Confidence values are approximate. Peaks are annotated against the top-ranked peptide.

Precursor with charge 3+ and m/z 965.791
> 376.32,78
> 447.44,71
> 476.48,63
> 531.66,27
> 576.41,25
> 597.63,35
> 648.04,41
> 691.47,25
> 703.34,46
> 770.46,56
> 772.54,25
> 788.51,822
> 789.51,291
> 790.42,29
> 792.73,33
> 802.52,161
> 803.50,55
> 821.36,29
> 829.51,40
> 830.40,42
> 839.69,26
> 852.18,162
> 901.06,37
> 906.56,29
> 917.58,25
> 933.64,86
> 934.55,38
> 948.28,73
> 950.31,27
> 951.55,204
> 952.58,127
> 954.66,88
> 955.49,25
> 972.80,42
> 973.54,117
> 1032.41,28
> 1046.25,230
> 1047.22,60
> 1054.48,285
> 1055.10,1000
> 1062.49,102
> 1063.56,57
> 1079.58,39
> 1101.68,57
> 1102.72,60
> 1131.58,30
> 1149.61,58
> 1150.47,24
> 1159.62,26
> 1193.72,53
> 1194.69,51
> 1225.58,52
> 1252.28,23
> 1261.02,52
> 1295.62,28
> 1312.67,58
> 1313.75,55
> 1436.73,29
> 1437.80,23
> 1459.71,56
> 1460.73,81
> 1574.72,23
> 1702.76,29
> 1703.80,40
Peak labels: 376.32: y1 +K(+229.16) | 447.44: y2 +A | 576.41: y3 +E | 691.47: y4 +D | 788.51: y5 +P | 951.55: y6 +Y | 476.48: y6²⁺ | 1079.58: y7 +Q | 1193.72: y8 +N | 1436.73: y10 +NE | 917.58: y13²⁺ +SYF | 703.34: b4 | 802.52: b5 +V | 1062.49: b7 +ME | 1149.61: b8 +S | 1312.67: b9 +Y | 1459.71: b10 +F | 1702.76: b12 +NE | 852.18: b12²⁺ | 1054.48: b15²⁺ +NQY | 770.46: y5-H2O | 1131.58: b8-H2O | 933.64: b6 or y6-H2O | 789.51: y5+i | 803.50: b5+i | 952.58: y6+i | 1063.56: b7+i | 1150.47: b8+i | 1313.75: b9+i | 1437.80: y10+i
First choice: (+229.16)-EC(+57.02)LAVMESYFNENQYPDEAK(+229.16) (99%)
Modified residues: a TMT 6/10/11-plex tag on the N-terminus, carbamidomethylation on C2 and a TMT 6/10/11-plex tag on K20 | Formula: C121[13C]8H193N27[15N]2O42S2 | Calculated monoisotopic mass: 2894.3508 Da | Matched intensity: 55% | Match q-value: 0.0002 | From protein: Homeobox-containing protein 1 (HMBOX1, Q6NT76)

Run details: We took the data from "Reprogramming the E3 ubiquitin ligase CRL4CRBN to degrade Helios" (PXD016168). The sample is from Homo sapiens. Sample conditions: run type: fraction series; strain: Jurkat; material: cells; health: T-cell acute lymphoblastic leukemia cell line; time: 4 hours; tmt channels: vehicle (DMSO) x3, ALV1 1 µM, ALV2 1 µM; fraction: 9. The proteins underwent trypsin digestion. MS2 spectra: CID, acquired on Orbitrap Fusion Lumos. MS2 resolution: low (0.5 m/z tolerance).